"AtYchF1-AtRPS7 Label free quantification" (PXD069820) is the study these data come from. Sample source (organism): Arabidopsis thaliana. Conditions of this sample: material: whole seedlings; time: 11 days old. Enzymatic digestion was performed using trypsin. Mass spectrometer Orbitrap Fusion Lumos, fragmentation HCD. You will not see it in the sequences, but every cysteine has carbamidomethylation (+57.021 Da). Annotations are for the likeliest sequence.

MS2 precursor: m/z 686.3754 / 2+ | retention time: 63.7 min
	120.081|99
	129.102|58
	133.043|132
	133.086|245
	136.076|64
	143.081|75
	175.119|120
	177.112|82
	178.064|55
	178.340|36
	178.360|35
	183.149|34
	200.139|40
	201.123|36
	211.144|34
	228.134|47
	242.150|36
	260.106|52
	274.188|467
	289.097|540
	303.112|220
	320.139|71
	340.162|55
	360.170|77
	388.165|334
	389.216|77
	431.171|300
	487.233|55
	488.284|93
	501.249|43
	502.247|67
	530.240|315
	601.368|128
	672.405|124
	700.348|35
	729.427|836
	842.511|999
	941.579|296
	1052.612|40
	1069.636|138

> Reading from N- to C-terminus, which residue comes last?
R, that is, arginine.

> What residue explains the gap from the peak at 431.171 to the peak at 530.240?
Measured gap 99.069 versus residue mass 99.068: a match to valine (V).

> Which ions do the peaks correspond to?
mz,ion
133.043,imm. C(cam)
143.081,b1+
175.119,y1+
200.139,QV-CO internal
228.134,QV internal
242.150,IGA internal
274.188,y2+
289.097,CQ internal
303.112,b2+
388.165,CQV internal
389.216,y3+
431.171,b3+
488.284,y4+
501.249,CQVI internal
502.247,a4+
530.240,b4+
601.368,y5+
672.405,y6+
700.348,b6+
729.427,y7+
842.511,y8+
941.579,y9+
1052.612,y10-NH3+
1069.636,y10+

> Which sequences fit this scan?
1. (+43.01)-VCQVIGAIVDVR: probable